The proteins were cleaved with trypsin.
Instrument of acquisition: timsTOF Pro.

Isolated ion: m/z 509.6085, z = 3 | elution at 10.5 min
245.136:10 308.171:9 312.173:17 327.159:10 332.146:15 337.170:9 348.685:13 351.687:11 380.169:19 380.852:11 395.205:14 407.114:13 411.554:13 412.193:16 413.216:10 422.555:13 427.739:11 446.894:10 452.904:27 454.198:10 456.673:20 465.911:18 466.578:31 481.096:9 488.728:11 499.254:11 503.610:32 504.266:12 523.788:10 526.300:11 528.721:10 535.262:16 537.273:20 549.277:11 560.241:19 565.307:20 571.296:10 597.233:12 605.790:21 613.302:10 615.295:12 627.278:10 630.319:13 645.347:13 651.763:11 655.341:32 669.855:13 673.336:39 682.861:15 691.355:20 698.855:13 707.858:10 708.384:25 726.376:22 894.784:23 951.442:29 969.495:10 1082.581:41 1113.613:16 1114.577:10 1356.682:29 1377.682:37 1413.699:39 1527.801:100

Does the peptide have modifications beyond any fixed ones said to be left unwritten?
None.

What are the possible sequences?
{"IGHHIDKAEIEHK": "99%"}

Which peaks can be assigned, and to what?
y9 1082.581
b6 673.336
y12 1413.699
precursor-H2O+++ 503.610
y5 655.341
y11 1356.682
y11+++ 452.904
y6 726.376
int. GHH 332.146
y3-H2O 395.205
y11-H2O++ 669.855
y12-NH3++ 698.855
a6 645.347
y7++ 427.739
y4 526.300
y3 413.216
y8 969.495
b3 308.171
b6++ 337.170